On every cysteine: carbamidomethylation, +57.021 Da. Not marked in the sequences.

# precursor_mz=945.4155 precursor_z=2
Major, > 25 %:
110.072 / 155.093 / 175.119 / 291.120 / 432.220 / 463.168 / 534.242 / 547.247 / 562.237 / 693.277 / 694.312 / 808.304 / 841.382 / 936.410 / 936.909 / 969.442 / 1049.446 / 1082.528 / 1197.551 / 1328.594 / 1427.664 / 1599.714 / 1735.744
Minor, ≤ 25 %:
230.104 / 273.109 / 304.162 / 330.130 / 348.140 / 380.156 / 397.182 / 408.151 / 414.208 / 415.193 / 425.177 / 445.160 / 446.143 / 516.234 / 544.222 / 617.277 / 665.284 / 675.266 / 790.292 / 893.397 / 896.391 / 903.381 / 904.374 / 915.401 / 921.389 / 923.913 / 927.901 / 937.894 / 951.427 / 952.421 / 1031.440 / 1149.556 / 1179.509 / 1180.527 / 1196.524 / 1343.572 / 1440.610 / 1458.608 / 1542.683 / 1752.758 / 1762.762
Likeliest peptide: HH[Oxidation]GDVMDLQFFDQER
Confidence: moderate
Other contenders: H[Oxidation]HGDVMDLQFFDQER, very weak
From protein: Nucleoporin Nup43 (NUP43, Q8NFH3) | Organism: Homo sapiens | Measured neutral mass: 1888.816 Da
Assignments, assuming the first: y1 = 175.119, y2 = 304.162, y3 = 432.220, y4 = 547.247, y5 = 694.312, y6 = 841.382, y7 = 969.442, y8 = 1082.528, y9 = 1197.551, y10 = 1328.594, y11 = 1427.664, y12 = 1542.683, y13 = 1599.714, y14 = 1752.758, b2 = 291.120, b3 = 348.140, b4 = 463.168, b5 = 562.237, b6 = 693.277, b7 = 808.304, b8 = 921.389, b9 = 1049.446, b10 = 1196.524, b11 = 1343.572, b12 = 1458.608, y3-H2O = 414.208, y3-NH3 = 415.193, y7-H2O = 951.427, y7-NH3 = 952.421, y9-NH3 = 1180.527, y14-NH3 = 1735.744, b2-H2O = 273.109, b3-H2O = 330.130, b4-H2O = 445.160, b5-H2O = 544.222, b6-H2O = 675.266, b7-H2O = 790.292, b8-H2O = 903.381, b9-H2O = 1031.440, b12-H2O = 1440.610, a5 = 534.242, a6 = 665.284, a8 = 893.397, p-H2O++ = 936.410, p-NH3++ = 936.909, internal-H[Oxidation]GDV = 425.177, immonium H = 110.072

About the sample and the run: The sample under study is from Homo sapiens. The peptides result from digestion with trypsin. Peptide fragmentation: HCD.